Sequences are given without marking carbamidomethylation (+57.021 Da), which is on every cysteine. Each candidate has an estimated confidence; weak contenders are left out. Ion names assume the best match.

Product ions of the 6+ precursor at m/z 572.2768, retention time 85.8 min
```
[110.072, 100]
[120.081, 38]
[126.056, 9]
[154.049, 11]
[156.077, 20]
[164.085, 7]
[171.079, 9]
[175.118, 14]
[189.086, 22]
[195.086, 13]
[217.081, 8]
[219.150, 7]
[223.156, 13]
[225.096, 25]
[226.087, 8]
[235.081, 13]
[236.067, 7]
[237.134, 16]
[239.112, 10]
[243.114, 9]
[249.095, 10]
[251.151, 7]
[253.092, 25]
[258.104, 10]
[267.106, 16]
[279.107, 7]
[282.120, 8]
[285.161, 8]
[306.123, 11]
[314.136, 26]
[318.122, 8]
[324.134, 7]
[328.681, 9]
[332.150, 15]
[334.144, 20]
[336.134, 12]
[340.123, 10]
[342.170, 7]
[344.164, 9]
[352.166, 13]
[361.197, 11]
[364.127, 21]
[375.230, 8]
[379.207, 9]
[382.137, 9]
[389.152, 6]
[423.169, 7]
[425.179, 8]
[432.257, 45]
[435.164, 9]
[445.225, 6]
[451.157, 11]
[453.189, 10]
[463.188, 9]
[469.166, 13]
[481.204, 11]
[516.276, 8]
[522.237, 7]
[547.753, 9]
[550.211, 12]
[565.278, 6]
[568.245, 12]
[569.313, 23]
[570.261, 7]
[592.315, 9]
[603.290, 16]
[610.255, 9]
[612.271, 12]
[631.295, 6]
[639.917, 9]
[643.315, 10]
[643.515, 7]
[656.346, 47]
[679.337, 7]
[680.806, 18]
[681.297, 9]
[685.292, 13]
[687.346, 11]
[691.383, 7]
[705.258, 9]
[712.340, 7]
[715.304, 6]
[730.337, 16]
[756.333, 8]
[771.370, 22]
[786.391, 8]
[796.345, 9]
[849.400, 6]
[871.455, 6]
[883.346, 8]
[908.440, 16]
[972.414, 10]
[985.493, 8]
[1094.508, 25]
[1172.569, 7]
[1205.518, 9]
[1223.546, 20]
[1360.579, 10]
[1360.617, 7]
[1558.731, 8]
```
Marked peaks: 175.118 [y(1) +R], 375.230 [y(3) +SI], 432.257 [y(4) +G], 569.313 [y(5) +H], 285.161 [y(5)++], 656.346 [y(6) +S], 328.681 [y(6)++], 771.370 [y(7) +D], 908.440 [y(8) +H], 1094.508 [y(10) +GE], 547.753 [y(10)++], 1223.546 [y(11) +E], 612.271 [y(11)++], 1360.617 [y(12) +H], 680.806 [y(12)++], 730.337 [y(13)++ +V], 1558.731 [y(14) +V], 1172.569 [y(21)++], 217.081 [b(2) +SE], 469.166 [b(4) +N[Deamidated]H], 568.245 [b(5) +V], 715.304 [b(6) +F], 972.414 [b(9) +ADA], 985.493 [b(18)++], 1205.518 [y(11)-H2O], 451.157 [b(4)-H2O], 883.346 [b(8)-H2O], 631.295 [b(12)-H2O++], 189.086 [a(2)], 195.086 [internal GH], 223.156 [internal HI-CO], 237.134 [internal HV], 239.112 [internal HE-CO], 251.151 [internal HI], 253.092 [internal N[Deamidated]H], 267.106 [internal HE], 282.120 [internal SHG], 340.123 [internal HDS], 364.127 [internal EN[Deamidated]H-H2O], 379.207 [internal HIQ], 382.137 [internal EN[Deamidated]H], 481.204 [internal EN[Deamidated]HV], 110.072 [H immonium], 120.081 [F immonium]
What it could be:
- SEN[Deamidated]HVFADAIGHHIQNVVVHEGEHDSHGSIR 95%
Molecular formula: C146H218N48O49 | Calculated mass: 3427.6042 Da | Precursor error: +3.8 ppm | Matched intensity: 57% | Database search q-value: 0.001 | Protein's organism: Arabidopsis thaliana

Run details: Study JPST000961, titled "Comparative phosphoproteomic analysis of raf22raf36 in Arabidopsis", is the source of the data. Sample species: Arabidopsis thaliana. Digest: trypsin. Data acquired on TripleTOF 5600.